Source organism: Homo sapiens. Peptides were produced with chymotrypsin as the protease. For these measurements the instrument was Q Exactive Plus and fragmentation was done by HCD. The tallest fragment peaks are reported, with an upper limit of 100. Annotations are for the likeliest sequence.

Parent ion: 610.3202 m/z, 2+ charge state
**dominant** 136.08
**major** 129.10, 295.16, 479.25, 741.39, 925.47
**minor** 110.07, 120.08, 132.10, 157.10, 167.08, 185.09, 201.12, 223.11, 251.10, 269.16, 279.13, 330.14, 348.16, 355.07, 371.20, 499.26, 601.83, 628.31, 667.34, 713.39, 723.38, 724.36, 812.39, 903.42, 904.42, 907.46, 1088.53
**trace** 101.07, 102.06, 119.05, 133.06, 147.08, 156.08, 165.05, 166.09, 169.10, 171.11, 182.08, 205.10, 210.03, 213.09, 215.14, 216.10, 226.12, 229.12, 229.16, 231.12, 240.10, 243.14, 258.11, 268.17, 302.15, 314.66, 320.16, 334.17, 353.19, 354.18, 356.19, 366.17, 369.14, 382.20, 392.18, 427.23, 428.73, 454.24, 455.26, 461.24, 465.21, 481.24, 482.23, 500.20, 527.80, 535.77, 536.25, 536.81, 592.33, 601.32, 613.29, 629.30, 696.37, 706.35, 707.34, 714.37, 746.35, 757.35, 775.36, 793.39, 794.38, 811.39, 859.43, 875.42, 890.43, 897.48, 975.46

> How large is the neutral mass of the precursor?
1218.626 Da, obtained as 2 × (m/z − 1.00728).

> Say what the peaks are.
132.10 -> y1 | 295.16 -> y2 | 382.20 -> y3 | 479.25 -> y4 | 592.33 -> y5 | 243.14 -> b2 | 371.20 -> b3 | 499.26 -> b4 | 628.31 -> b5 | 314.66 -> b5++ | 741.39 -> b6 | 925.47 -> b8 | 1088.53 -> b9 | 461.24 -> y4-H2O | 226.12 -> b2-NH3 | 354.18 -> b3-NH3 | 482.23 -> b4-NH3 | 723.38 -> b6-H2O | 724.36 -> b6-NH3 | 907.46 -> b8-H2O | 454.24 -> b8-H2O++ | 535.77 -> b9-H2O++ | 536.25 -> b9-NH3++ | 713.39 -> a6 | 897.48 -> a8 | 601.32 -> parent-H2O++ | 157.10 -> internal-PS-CO | 167.08 -> internal-PS-H2O | 185.09 -> internal-PS | 223.11 -> internal-SY-CO | 240.10 -> internal-QE-H2O | 251.10 -> internal-SY | 258.11 -> internal-QE | 330.14 -> internal-PSY-H2O | 348.16 -> internal-PSY | 101.07 -> imm Q | 102.06 -> imm E | 136.08 -> imm Y

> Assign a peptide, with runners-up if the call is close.
KNQQEIPSYL
Confidence: 99%

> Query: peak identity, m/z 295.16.
The ion y2 accounts for m/z 295.16: the last 2 residues (YL), charge 1+.